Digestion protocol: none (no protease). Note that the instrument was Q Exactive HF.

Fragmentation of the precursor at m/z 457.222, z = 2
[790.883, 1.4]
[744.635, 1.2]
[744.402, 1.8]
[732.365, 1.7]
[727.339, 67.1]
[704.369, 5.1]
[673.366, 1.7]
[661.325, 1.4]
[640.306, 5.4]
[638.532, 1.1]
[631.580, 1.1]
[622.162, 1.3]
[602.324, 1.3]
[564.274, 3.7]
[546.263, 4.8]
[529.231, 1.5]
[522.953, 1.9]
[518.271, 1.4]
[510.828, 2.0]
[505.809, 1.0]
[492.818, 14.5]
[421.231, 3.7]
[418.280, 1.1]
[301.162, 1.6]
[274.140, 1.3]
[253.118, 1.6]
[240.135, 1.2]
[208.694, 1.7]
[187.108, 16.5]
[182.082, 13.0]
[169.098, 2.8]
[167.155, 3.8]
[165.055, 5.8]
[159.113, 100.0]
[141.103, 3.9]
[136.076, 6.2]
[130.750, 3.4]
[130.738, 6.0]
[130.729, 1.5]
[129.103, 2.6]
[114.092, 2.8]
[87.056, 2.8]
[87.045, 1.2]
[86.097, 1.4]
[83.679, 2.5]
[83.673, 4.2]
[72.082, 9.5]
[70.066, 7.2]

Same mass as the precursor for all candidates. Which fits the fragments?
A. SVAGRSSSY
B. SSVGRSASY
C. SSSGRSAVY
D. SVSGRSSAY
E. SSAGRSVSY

SVSGRSSAY, labeled D. The b and y ion matches total 4 for A, 4 for B, 2 for C, 8 for D and 3 for E.

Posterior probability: 98%
Explained peaks: y1+ at 182.082, y2+ at 253.118, y6+ at 640.306, y7+ at 727.339, b2+ at 187.108, b3+ at 274.140, b7+ at 661.325, b8+ at 732.365, b2-H2O+ at 169.098, a2+ at 159.113, a8+ at 704.369, internal SGR at 301.162, imm. V at 72.082, imm. Y at 136.076